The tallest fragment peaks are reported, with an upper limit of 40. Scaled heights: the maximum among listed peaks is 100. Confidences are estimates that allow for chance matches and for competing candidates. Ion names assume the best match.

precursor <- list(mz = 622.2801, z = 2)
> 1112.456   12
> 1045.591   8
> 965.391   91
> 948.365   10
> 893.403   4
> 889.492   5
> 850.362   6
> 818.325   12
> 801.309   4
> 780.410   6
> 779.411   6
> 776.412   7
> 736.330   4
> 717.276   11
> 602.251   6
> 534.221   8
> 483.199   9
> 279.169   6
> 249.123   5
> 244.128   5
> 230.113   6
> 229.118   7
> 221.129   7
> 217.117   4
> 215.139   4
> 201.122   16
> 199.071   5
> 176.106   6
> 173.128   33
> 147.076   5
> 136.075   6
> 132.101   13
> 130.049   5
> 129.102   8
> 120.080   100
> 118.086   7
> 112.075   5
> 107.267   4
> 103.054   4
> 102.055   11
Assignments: {"y1+ +I": 132.10, "y2+ +F": 279.17, "b2+ +FT": 249.12, "b6+": 736.33, "b7+ +N": 850.36, "b8+ +D": 965.39, "b8++": 483.20, "b9+ +F": 1112.46, "b8-NH3+": 948.37, "a2+": 221.13, "immonium F": 120.08}
Shortlist:
  FTDRDTNDFI: 90%
Precursor error: -4.8 ppm | Share of listed intensity explained: 55% | From protein: Helix-turn-helix transcriptional regulator (GXM18_18640, A0ABX6JGL8) | Position in protein: 63-72 | Observed mass: 1242.546 Da | Residues whose order the peaks leave open: F1-T2, D3-T6

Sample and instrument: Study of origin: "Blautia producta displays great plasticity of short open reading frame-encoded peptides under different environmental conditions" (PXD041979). The sample originates from Blautia producta ATCC 27340 = DSM 2950. Sample details: strain: DSM 2950; genome: CP039126; material: cells; time: exponential phase; medium: YCFA; extract: low-molecular-weight fraction, basic depletion (ACN/TEAB). The protease here was trypsin. The data were collected using HCD fragmentation.